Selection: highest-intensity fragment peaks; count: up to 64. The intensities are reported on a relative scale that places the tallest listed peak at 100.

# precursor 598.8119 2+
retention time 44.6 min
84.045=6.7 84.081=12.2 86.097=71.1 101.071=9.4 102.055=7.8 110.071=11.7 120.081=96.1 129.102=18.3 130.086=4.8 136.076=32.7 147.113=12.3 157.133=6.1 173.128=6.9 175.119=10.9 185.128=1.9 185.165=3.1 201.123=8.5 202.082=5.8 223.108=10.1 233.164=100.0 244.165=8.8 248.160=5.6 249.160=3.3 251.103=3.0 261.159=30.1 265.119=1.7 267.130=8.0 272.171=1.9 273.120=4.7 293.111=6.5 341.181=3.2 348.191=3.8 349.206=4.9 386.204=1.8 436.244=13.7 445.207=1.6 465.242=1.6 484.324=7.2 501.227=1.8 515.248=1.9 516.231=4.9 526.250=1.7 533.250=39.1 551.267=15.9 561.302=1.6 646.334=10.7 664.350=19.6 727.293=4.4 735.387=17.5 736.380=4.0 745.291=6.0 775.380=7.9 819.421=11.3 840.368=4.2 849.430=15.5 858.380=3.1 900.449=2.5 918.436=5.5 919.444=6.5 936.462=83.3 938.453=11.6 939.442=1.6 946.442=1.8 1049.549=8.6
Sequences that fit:
1. FLSNALDSTTK (0.99)
Modifications: none
Precursor error: +0.7 ppm
Share of listed intensity explained: 71%
Backbone bonds with an ion: 10 of 10
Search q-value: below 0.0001
Protein match: Uncharacterized protein (A0A7M7H5T0)
Residues: 1838-1848
Observed mass: 1195.609 Da
Residues whose order the peaks leave open: none
What each peak is:
84.08: K-NH3 immonium
86.10: L/I immonium
120.08: F immonium
129.10: y(1)-H2O
130.09: y(1)-NH3
147.11: y(1)
157.13: int(AL-CO)
173.13: int(LS-CO)
185.13: int(AL)
201.12: int(LS)
202.08: int(SN)
233.16: a(2)
248.16: y(2)
261.16: b(2)
267.13: y(5)-H2O++
273.12: int(SNA)
348.19: b(3)
349.21: y(3)
386.20: int(LSNA)
436.24: y(4)
445.21: b(4)-NH3
551.27: y(5)
646.33: y(6)-H2O
664.35: y(6)
735.39: y(7)
849.43: y(8)
919.44: y(9)-NH3
936.46: y(9)
1049.55: y(10)

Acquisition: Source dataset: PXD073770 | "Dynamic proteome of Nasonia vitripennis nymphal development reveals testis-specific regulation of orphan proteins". The sample analysed here came from Nasonia vitripennis. The peptides result from digestion with trypsin. Source instrument: Q Exactive HF.